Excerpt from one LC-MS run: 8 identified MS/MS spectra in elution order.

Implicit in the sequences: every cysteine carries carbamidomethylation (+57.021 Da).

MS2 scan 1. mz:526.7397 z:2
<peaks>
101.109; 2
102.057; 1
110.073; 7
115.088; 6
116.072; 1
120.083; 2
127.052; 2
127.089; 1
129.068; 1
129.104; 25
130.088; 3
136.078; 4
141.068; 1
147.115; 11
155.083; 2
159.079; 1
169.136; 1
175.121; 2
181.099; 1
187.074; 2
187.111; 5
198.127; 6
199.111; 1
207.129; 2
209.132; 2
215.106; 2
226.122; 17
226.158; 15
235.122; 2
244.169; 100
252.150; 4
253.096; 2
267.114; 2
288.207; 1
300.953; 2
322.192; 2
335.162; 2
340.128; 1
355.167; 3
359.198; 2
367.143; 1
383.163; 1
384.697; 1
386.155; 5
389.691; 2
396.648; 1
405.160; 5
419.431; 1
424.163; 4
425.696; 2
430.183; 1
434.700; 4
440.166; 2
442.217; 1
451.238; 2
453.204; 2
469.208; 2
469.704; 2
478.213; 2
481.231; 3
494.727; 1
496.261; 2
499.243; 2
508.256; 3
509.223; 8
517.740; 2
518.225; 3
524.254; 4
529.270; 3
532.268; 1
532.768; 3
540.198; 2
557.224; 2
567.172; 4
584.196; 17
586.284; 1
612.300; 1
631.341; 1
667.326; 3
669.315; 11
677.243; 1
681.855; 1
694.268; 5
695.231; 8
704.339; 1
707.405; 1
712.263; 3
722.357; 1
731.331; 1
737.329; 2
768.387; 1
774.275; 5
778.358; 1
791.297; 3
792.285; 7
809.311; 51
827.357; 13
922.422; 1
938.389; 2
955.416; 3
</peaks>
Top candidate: PQCGNHDPK (prob. 99%)
Theoretical neutral mass: 1051.4505 Da | Error: +13.6 ppm
Interpreted peaks: 147.115 -> y1 | 244.169 -> y2 | 359.198 -> y3 | 496.261 -> y4 | 667.326 -> y6 | 827.357 -> y7 | 955.416 -> y8 | 478.213 -> y8++ | 226.122 -> b2 | 386.155 -> b3 | 557.224 -> b5 | 809.311 -> b7 | 405.160 -> b7++ | 129.104 -> y1-H2O | 130.088 -> y1-NH3 | 226.158 -> y2-H2O | 938.389 -> y8-NH3 | 469.208 -> y8-H2O++ | 469.704 -> y8-NH3++ | 540.198 -> b5-NH3 | 791.297 -> b7-H2O | 792.285 -> b7-NH3 | 396.648 -> b7-NH3++ | 198.127 -> a2 | 517.740 -> p-H2O++ | 518.225 -> p-NH3++ | 253.096 -> int HD | 367.143 -> int NHD | 424.163 -> int GNHD | 101.109 -> imm K | 110.073 -> imm H

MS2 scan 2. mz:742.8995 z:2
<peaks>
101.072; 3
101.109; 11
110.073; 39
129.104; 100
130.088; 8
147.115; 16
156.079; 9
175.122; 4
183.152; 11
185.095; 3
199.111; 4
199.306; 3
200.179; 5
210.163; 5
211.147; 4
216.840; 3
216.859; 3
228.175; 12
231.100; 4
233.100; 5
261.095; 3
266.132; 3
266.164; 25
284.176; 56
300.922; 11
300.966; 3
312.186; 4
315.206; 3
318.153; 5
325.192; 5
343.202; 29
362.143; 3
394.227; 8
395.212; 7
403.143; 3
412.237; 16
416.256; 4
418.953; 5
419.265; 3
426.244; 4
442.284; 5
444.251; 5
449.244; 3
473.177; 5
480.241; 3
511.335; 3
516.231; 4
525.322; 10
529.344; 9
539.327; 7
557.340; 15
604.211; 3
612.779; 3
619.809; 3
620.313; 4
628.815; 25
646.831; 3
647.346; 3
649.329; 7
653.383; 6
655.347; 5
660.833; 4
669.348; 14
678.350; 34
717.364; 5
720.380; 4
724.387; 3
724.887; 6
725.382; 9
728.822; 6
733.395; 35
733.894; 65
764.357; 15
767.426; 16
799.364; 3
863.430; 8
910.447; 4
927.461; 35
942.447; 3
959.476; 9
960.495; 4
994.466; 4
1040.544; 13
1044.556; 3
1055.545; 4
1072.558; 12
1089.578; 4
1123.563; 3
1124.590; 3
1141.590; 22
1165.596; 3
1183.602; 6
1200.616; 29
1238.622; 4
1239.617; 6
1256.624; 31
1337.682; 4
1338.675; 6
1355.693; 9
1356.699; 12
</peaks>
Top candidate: KVDTLCNQLQHK selected as M+1 (prob. 99%)
Theoretical neutral mass: 1482.7613 Da
Interpreted peaks: 147.115 -> y1 | 284.176 -> y2 | 412.237 -> y3 | 525.322 -> y4 | 653.383 -> y5 | 767.426 -> y6 | 927.461 -> y7 | 1040.544 -> y8 | 1141.590 -> y9 | 1256.624 -> y10 | 628.815 -> y10++ | 1355.693 -> y11 | 678.350 -> y11++ | 228.175 -> b2 | 343.202 -> b3 | 444.251 -> b4 | 557.340 -> b5 | 717.364 -> b6 | 959.476 -> b8 | 480.241 -> b8++ | 1072.558 -> b9 | 1200.616 -> b10 | 1337.682 -> b11 | 669.348 -> b11++ | 129.104 -> y1-H2O | 130.088 -> y1-NH3 | 266.164 -> y2-H2O | 394.227 -> y3-H2O | 395.212 -> y3-NH3 | 1238.622 -> y10-H2O | 619.809 -> y10-H2O++ | 1338.675 -> y11-NH3 | 210.163 -> b2-H2O | 211.147 -> b2-NH3 | 325.192 -> b3-H2O | 426.244 -> b4-H2O | 539.327 -> b5-H2O | 942.447 -> b8-NH3 | 1183.602 -> b10-NH3 | 660.833 -> b11-NH3++ | 101.109 -> a1 | 200.179 -> a2 | 315.206 -> a3 | 416.256 -> a4 | 529.344 -> a5 | 733.395 -> p-H2O++ | 403.143 -> int CNQ | 516.231 -> int LCNQ | 101.072 -> imm Q | 110.073 -> imm H | 620.313 -> y10-H2O++ 13C | 733.894 -> p-H2O++ 13C | 1239.617 -> y10-H2O 13C | 1356.699 -> y11 13C

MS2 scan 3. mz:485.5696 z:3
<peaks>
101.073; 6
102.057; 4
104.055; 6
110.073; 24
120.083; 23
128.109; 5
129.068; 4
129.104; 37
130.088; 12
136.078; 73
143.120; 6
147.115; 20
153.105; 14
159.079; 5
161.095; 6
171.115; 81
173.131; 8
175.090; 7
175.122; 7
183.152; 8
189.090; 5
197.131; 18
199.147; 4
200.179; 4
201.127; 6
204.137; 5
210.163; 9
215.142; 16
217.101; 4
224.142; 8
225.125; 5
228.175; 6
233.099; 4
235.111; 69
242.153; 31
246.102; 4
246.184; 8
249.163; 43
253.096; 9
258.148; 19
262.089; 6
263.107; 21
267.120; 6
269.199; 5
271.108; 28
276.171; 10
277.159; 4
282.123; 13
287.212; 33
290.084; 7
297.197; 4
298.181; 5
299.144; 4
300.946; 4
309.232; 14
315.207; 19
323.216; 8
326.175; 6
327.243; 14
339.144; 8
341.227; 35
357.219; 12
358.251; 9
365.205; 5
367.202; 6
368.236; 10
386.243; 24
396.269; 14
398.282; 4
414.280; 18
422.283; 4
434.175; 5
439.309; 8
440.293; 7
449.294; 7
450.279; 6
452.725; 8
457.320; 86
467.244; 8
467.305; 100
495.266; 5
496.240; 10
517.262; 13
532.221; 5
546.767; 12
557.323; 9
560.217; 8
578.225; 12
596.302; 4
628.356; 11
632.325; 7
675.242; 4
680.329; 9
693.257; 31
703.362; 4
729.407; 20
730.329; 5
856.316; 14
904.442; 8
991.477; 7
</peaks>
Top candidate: DFVTSSNAHQGYK selected as M+1 (prob. 98%)
Theoretical neutral mass: 1452.6634 Da
Interpreted peaks: 147.115 -> y1 | 367.202 -> y3 | 495.266 -> y4 | 632.325 -> y5 | 703.362 -> y6 | 904.442 -> y8 | 452.725 -> y8++ | 991.477 -> y9 | 496.240 -> y9++ | 546.767 -> y10++ | 596.302 -> y11++ | 263.107 -> b2 | 129.104 -> y1-H2O | 130.088 -> y1-NH3 | 235.111 -> a2 | 101.073 -> imm Q | 110.073 -> imm H | 120.083 -> imm F | 136.078 -> imm Y

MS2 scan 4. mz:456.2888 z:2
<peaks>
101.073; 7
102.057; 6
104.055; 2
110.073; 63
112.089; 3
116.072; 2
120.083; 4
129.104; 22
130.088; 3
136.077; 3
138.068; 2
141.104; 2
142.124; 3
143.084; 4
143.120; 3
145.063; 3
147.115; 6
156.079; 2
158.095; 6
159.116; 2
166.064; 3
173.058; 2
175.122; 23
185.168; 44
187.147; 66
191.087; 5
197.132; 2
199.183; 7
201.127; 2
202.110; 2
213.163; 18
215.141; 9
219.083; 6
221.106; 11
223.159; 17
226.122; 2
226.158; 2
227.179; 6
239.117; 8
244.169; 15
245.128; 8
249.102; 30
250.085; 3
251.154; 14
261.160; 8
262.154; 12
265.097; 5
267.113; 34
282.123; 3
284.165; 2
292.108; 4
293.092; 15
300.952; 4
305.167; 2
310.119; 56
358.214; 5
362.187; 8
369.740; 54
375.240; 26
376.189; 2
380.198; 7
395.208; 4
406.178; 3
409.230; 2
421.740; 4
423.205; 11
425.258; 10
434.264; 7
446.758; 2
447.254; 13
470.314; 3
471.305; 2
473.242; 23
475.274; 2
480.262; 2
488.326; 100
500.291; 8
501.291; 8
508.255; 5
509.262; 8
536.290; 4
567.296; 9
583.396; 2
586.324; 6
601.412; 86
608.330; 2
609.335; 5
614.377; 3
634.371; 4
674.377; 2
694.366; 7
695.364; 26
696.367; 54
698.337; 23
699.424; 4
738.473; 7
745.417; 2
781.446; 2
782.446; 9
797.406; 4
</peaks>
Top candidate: VIILPN[Deamidated]NK (prob. 85%)
Theoretical neutral mass: 910.5488 Da | Error: +15.6 ppm
Interpreted peaks: 147.115 -> y1 | 261.160 -> y2 | 376.189 -> y3 | 473.242 -> y4 | 586.324 -> y5 | 213.163 -> b2 | 129.104 -> y1-H2O | 130.088 -> y1-NH3 | 185.168 -> a2

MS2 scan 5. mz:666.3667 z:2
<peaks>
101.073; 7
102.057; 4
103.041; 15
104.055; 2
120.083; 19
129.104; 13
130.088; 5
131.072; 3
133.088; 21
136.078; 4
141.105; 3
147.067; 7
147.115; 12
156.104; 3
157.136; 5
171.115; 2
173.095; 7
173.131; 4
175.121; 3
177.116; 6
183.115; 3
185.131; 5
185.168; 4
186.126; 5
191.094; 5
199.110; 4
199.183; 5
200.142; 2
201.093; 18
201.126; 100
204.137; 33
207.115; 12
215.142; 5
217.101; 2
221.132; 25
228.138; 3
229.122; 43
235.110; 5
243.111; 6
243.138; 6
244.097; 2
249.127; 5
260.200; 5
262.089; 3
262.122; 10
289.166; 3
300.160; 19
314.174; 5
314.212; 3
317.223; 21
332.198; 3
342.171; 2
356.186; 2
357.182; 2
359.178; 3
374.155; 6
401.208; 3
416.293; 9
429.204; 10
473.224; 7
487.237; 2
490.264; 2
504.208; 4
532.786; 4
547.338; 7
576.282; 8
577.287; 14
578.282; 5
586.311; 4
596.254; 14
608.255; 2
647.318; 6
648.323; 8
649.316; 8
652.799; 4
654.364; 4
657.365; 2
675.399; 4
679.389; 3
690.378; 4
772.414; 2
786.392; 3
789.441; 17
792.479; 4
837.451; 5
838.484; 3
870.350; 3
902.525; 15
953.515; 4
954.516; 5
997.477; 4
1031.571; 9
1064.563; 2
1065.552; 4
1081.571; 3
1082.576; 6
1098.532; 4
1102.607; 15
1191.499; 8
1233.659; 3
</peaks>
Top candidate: DIAELNQMVIGK selected as M+1 (prob. 99%)
Theoretical neutral mass: 1329.6962 Da
Interpreted peaks: 147.115 -> y1 | 204.137 -> y2 | 317.223 -> y3 | 416.293 -> y4 | 547.338 -> y5 | 675.399 -> y6 | 789.441 -> y7 | 902.525 -> y8 | 1031.571 -> y9 | 1102.607 -> y10 | 229.122 -> b2 | 300.160 -> b3 | 429.204 -> b4 | 129.104 -> y1-H2O | 130.088 -> y1-NH3 | 186.126 -> y2-H2O | 772.414 -> y7-NH3 | 997.477 -> b9-NH3 | 201.126 -> a2 | 401.208 -> a4 | 157.136 -> int IA-CO | 171.115 -> int IG | 185.131 -> int IA | 200.142 -> int LN-CO | 215.142 -> int EL-CO | 228.138 -> int LN | 243.111 -> int NQ | 243.138 -> int EL | 314.174 -> int IAE | 357.182 -> int ELN | 359.178 -> int QMV | 374.155 -> int NQM | 473.224 -> int NQMV | 487.237 -> int LNQM | 101.073 -> imm Q | 102.057 -> imm E | 104.055 -> imm M

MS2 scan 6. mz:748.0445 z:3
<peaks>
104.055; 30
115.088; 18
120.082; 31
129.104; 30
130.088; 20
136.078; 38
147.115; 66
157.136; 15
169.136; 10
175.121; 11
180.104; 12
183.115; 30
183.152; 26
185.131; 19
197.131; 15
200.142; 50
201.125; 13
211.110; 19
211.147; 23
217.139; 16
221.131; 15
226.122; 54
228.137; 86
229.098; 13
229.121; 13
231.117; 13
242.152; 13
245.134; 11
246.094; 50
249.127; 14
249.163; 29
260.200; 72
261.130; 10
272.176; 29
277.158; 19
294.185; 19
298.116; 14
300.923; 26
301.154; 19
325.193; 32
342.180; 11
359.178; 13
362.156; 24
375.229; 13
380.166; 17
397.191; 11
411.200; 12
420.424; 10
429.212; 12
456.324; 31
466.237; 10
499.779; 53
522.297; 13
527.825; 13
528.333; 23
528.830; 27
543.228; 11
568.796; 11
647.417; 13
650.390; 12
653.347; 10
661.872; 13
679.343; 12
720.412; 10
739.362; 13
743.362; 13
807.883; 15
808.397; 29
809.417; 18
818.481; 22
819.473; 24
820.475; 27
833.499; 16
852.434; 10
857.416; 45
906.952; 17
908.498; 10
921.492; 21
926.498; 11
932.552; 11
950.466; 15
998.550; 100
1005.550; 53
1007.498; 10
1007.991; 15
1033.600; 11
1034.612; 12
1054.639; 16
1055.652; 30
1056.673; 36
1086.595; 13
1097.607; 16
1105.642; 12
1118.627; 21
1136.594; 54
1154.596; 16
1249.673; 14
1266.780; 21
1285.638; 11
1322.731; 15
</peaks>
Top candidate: LNNSVVEEAMNNFEKFDIK selected as M+1 (prob. 99%)
Theoretical neutral mass: 2240.0783 Da
Interpreted peaks: 147.115 -> y1 | 260.200 -> y2 | 375.229 -> y3 | 522.297 -> y4 | 650.390 -> y5 | 926.498 -> y7 | 1154.596 -> y9 | 1285.638 -> y10 | 743.362 -> y12++ | 807.883 -> y13++ | 857.416 -> y14++ | 906.952 -> y15++ | 950.466 -> y16++ | 1007.498 -> y17++ | 228.137 -> b2 | 342.180 -> b3 | 429.212 -> b4 | 129.104 -> y1-H2O | 130.088 -> y1-NH3 | 908.498 -> y7-H2O | 1136.594 -> y9-H2O | 568.796 -> y9-H2O++ | 211.110 -> b2-NH3 | 411.200 -> b4-H2O | 739.362 -> b7-NH3 | 200.142 -> a2 | 301.154 -> int NSV | 104.055 -> imm M | 120.082 -> imm F | 1007.991 -> y17++ 13C

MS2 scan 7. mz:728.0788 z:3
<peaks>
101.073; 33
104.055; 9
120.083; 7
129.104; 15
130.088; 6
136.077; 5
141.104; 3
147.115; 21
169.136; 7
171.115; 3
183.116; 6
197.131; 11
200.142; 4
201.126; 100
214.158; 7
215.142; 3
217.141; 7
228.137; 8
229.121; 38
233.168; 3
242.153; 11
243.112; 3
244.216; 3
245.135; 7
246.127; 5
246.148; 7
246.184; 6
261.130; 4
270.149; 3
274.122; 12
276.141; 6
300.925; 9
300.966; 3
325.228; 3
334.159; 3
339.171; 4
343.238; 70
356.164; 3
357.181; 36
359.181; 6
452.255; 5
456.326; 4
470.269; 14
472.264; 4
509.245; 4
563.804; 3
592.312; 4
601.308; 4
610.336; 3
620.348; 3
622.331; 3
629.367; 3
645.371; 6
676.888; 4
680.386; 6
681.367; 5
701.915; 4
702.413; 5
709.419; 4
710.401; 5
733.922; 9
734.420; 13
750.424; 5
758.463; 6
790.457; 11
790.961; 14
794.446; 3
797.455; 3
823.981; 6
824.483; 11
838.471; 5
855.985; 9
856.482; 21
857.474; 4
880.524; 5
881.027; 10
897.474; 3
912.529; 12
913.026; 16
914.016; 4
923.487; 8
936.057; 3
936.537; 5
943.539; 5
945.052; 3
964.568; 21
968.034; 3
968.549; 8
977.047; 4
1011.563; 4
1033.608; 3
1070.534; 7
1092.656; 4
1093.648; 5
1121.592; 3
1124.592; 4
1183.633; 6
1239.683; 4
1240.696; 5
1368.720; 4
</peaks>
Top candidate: DLQLMINLM[Oxidation]KPTYFIPVK selected as M+2 (prob. 90%); alternatively DLQLMIN[Deamidated]LM[Oxidation]KPTYFIPVK selected as M+1 (prob. 10%)
A deamidated peptide is hard to tell from a heavier isotope of the unmodified one.
Theoretical neutral mass: 2179.1785 Da
Interpreted peaks for the first candidate: 147.115 -> y1 | 246.184 -> y2 | 343.238 -> y3 | 456.326 -> y4 | 964.568 -> y8 | 1092.656 -> y9 | 1239.683 -> y10 | 620.348 -> y10++ | 676.888 -> y11++ | 733.922 -> y12++ | 790.457 -> y13++ | 855.985 -> y14++ | 912.529 -> y15++ | 229.121 -> b2 | 357.181 -> b3 | 470.269 -> b4 | 601.308 -> b5 | 129.104 -> y1-H2O | 130.088 -> y1-NH3 | 325.228 -> y3-H2O | 701.915 -> y12-CH4SO++ | 758.463 -> y13-CH4SO++ | 823.981 -> y14-CH4SO++ | 880.524 -> y15-CH4SO++ | 968.034 -> y16-NH3++ | 339.171 -> b3-H2O | 452.255 -> b4-H2O | 1070.534 -> b9-H2O | 201.126 -> a2 | 169.136 -> int PV-CO | 197.131 -> int PV | 200.142 -> int IN-CO | 214.158 -> int LQ-CO | 217.141 -> int LM-CO | 228.137 -> int IN | 242.153 -> int LQ | 245.135 -> int LM | 261.130 -> int LM[Oxidation] | 276.141 -> int M[Oxidation]K | 359.181 -> int MIN | 472.264 -> int LMIN | 509.245 -> int PTYF | 622.331 -> int PTYFI | 101.073 -> imm Q | 104.055 -> imm M | 120.083 -> imm F | 136.077 -> imm Y | 702.413 -> y12-CH4SO++ 13C | 734.420 -> y12++ 13C | 790.961 -> y13++ 13C | 824.483 -> y14-CH4SO++ 13C | 856.482 -> y14++ 13C | 881.027 -> y15-CH4SO++ 13C | 913.026 -> y15++ 13C | 1240.696 -> y10 13C

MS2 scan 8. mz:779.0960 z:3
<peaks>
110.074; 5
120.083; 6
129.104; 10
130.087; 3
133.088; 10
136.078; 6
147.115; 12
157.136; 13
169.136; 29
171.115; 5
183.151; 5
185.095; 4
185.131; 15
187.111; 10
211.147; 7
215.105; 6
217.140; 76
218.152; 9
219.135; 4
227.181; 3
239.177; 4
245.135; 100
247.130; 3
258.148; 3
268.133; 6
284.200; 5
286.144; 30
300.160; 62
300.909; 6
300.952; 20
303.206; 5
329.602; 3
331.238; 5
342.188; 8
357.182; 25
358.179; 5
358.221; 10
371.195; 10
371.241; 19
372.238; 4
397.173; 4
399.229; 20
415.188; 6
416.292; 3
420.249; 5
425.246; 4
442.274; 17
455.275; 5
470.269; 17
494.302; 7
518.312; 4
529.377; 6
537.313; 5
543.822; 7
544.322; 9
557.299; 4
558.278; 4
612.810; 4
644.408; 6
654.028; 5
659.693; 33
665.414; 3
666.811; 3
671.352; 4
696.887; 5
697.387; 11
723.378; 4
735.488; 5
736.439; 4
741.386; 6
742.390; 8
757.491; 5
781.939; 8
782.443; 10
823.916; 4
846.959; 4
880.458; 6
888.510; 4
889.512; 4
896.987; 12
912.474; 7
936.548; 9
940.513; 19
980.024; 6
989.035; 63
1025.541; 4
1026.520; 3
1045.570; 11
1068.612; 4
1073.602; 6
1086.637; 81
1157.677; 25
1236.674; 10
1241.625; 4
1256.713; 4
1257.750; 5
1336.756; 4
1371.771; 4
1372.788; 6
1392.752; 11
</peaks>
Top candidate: LMLPSTEGLGVYHSIIEYLAK selected as M+1 (prob. 99%)
Theoretical neutral mass: 2333.2341 Da
Interpreted peaks: 147.115 -> y1 | 218.152 -> y2 | 331.238 -> y3 | 494.302 -> y4 | 736.439 -> y6 | 936.548 -> y8 | 1073.602 -> y9 | 537.313 -> y9++ | 1236.674 -> y10 | 1392.752 -> y12 | 696.887 -> y12++ | 781.939 -> y14++ | 896.987 -> y16++ | 940.513 -> y17++ | 989.035 -> y18++ | 659.693 -> y18+++ | 1045.570 -> y19++ | 697.387 -> y19+++ | 245.135 -> b2 | 358.221 -> b3 | 455.275 -> b4 | 129.104 -> y1-H2O | 130.087 -> y1-NH3 | 980.024 -> y18-H2O++ | 217.140 -> a2 | 268.133 -> int PST-H2O | 286.144 -> int PST | 300.160 -> int EGL | 342.188 -> int MLP | 357.182 -> int EGLG | 399.229 -> int LPST | 415.188 -> int PSTE | 110.074 -> imm H | 136.078 -> imm Y | 782.443 -> y14++ 13C

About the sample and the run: Sample conditions: material: bacterial cells; medium: meat simulation medium; time: exponential growth phase. Peptides were produced with trypsin as the protease. Acquisition: HCD on Q Exactive HF-X.